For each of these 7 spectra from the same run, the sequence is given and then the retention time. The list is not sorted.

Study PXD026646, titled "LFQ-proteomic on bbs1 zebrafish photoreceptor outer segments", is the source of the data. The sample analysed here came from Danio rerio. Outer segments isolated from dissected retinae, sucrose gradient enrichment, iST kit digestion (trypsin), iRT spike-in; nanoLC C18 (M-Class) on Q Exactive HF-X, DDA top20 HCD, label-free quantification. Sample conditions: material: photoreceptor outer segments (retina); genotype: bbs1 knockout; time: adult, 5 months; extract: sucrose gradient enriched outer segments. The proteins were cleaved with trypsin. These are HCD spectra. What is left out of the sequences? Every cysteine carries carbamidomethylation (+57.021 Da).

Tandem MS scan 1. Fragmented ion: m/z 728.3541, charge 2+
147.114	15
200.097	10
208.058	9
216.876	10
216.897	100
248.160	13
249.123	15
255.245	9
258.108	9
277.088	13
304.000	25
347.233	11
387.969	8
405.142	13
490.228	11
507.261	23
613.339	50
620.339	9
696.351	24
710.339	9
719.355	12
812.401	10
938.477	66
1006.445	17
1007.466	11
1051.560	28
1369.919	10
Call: AGEM[+15.9949]LGNFLCVTK
Confidence: secure, 99%
Other contenders: none found
Marked peaks:
y1: 147.11
y2: 248.16
b3: 258.11
y3: 347.23
b4: 405.14
y4-NH3: 490.23
y4: 507.26
y5: 620.34
precursor-CH4SO++: 696.35
precursor-H2O++: 719.36
y8: 938.48
y9: 1051.56
Retention time: 74.8 min

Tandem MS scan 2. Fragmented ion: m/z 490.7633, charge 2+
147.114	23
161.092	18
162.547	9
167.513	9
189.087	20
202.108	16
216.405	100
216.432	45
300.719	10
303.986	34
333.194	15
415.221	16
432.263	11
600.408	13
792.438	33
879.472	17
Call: TSGGVFVWK
Confidence: secure, 99%
Other contenders: none found
Marked peaks:
y1: 147.11
a2: 161.09
b2: 189.09
y2: 333.19
y3: 432.26
y7: 792.44
y8: 879.47
Retention time: 65.2 min

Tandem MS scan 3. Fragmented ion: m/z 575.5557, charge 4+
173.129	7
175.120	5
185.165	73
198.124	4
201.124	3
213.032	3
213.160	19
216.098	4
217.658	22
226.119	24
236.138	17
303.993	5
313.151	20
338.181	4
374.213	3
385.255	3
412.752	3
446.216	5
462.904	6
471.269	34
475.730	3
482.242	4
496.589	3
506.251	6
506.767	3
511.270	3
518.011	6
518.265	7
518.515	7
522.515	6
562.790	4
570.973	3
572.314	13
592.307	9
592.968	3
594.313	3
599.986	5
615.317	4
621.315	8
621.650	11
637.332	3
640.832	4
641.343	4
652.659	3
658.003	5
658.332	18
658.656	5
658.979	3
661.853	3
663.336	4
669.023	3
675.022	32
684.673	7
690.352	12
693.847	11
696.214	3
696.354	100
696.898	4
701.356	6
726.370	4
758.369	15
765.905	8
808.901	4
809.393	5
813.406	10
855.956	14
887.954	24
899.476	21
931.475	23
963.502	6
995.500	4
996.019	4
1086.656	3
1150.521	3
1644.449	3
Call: VIPQSPM[+15.9949]HLRPPSAAETPAQR
Confidence: secure, 99%
Other contenders: none found
Marked peaks:
y1: 175.12
a2: 185.17
int. PQ-CO: 198.12
b2: 213.16
int. QS: 216.10
int. PQ: 226.12
y4++: 236.14
int. PQS: 313.15
y3: 374.21
y4: 471.27
y19++++: 522.52
y11++: 562.79
y5: 572.31
y16+++: 592.31
y17+++: 621.32
y17+++ M+1: 621.65
y12++: 640.83
y19+++: 696.35
y6: 701.36
y14++: 765.91
y16-CH4SO++: 855.96
y16++: 887.95
y17-CH4SO++: 899.48
y17++: 931.48
b18++: 963.50
y18++: 995.50
Retention time: 40.0 min

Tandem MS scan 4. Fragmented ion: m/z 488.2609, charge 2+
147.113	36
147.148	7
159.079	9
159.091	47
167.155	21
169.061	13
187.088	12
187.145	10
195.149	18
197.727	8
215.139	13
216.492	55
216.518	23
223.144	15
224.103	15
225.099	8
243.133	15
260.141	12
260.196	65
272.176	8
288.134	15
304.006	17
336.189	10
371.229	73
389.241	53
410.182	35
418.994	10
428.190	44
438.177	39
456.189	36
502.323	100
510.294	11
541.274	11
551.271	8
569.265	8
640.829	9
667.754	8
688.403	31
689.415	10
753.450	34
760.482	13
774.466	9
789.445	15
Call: EGTWIELK
Confidence: secure, 99%
Other contenders: none found
Marked peaks:
y1: 147.11
a2: 159.08
immonium W: 159.09
b2-H2O: 169.06
int. IE-CO: 215.14
int. IE: 243.13
int. TW-CO: 260.14
y2: 260.20
int. TW: 288.13
y5-NH3++: 336.19
y3-H2O: 371.23
y3: 389.24
b4-H2O: 456.19
y4: 502.32
b5-H2O: 569.27
y5: 688.40
y6: 789.45
Retention time: 64.5 min

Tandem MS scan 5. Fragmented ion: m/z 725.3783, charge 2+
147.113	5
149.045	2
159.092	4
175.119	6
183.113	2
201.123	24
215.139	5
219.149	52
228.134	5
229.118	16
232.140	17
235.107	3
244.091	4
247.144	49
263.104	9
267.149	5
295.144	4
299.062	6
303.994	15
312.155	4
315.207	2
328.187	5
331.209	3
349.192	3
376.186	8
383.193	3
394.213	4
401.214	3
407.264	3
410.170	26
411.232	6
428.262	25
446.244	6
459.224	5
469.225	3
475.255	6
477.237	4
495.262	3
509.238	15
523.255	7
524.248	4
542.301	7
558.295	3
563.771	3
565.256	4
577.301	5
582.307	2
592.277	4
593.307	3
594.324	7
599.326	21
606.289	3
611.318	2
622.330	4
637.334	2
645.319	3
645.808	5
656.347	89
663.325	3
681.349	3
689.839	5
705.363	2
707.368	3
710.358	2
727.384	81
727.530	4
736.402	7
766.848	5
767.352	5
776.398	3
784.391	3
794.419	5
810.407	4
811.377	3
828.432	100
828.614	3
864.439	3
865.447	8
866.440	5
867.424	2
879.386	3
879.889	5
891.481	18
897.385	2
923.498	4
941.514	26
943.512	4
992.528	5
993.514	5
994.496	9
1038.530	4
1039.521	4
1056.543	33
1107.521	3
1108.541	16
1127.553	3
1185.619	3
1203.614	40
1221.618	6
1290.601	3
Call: VFFDLTAGGNPVGR
Confidence: secure, 99%
Other contenders: none found
Marked peaks:
y1: 175.12
int. DL-CO: 201.12
int. LT: 215.14
a2: 219.15
int. DL: 229.12
y2: 232.14
int. FD-CO: 235.11
b2: 247.14
int. FD: 263.10
int. FF-CO: 267.15
int. FF: 295.14
y3: 331.21
int. FDL: 376.19
b3: 394.21
int. FFD: 410.17
y4-NH3: 411.23
y4: 428.26
int. FDLT: 477.24
b4: 509.24
int. FFDL: 523.26
y5: 542.30
y6-NH3: 582.31
y12-H2O++: 593.31
y6: 599.33
b5: 622.33
y7: 656.35
b6-H2O: 705.36
y8-NH3: 710.36
y8: 727.38
b7-H2O: 776.40
b7: 794.42
y9: 828.43
y10-H2O: 923.50
y10: 941.51
y11-H2O: 1038.53
y11-NH3: 1039.52
y11: 1056.54
y12: 1203.61
Retention time: 82.3 min

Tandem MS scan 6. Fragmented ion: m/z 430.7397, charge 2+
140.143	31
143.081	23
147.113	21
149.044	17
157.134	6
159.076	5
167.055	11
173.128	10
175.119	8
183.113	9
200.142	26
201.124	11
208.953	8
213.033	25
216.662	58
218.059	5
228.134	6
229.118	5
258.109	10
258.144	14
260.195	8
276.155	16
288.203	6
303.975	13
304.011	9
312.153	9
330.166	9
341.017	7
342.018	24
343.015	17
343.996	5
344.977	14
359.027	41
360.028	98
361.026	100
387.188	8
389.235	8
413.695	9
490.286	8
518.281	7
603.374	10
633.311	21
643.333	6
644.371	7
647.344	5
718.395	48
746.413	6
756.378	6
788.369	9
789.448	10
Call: AADLTIEK
Confidence: secure, 99%
Other contenders: none found
Marked peaks:
b2: 143.08
y1: 147.11
b3: 258.11
y2-H2O: 258.14
y2: 276.16
y3: 389.24
y4: 490.29
y5: 603.37
y6: 718.40
Retention time: 31.7 min

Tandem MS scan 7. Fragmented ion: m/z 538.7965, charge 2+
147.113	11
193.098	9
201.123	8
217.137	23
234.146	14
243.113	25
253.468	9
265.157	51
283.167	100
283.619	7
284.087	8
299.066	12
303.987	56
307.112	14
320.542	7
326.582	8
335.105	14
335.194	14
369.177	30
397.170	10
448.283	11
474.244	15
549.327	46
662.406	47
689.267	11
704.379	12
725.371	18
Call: EGDIITLTSK
Confidence: secure, 99%
Other contenders: none found
Marked peaks:
y1: 147.11
y2: 234.15
b3-H2O: 284.09
y3: 335.19
b4-H2O: 397.17
y4: 448.28
y5: 549.33
y6: 662.41
Retention time: 52.3 min